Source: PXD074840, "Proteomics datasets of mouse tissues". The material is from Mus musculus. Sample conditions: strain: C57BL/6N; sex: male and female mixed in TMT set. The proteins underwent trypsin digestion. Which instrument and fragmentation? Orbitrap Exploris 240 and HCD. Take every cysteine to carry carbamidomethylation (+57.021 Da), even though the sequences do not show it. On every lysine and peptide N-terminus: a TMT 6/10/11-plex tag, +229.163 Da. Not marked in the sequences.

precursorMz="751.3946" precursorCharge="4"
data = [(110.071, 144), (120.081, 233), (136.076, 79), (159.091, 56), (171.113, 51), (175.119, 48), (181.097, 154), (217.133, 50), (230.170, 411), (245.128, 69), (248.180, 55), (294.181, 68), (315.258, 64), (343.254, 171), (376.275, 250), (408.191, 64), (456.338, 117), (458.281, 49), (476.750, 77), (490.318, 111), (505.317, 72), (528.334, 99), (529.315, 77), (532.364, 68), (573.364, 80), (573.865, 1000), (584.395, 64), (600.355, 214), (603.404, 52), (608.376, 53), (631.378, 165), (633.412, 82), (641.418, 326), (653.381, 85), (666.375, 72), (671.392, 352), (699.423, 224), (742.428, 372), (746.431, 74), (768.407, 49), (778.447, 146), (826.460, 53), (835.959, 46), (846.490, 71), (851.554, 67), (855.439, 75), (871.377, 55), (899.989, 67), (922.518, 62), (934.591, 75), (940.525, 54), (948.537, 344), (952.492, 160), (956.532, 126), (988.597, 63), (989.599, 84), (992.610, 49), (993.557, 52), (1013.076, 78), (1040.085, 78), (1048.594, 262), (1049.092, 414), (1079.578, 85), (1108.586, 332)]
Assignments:
  376.28 y(1) +K
  532.36 y(3) +GV
  633.41 y(4) +T
  948.54 y(7) +PSM
  1079.58 y(8) +M
  458.28 b(2) +EV
  529.32 b(3) +A
  600.36 b(4) +A
  671.39 b(5) +A
  742.43 b(6) +A
  940.53 b(8) +PT
  653.38 b(5)-H2O
  922.52 b(8)-H2O
  408.19 internal PFY
  871.38 internal PFYYYH
  110.07 H immonium
  120.08 F immonium
  136.08 Y immonium
  230.17 whole tag
Top hit: EVAAAAPTLPFYYYHMPSMTGVK
Confidence in the match: confident, 99%
Other possibilities: none
Mass error: +0.2 ppm
Bonds covered: 11 of 22
Species: Mus musculus
Neutral mass: 3001.549 Da
Order taken from the database: E1-V2, P7-T8, L9-H15, P17-M19, G21-V22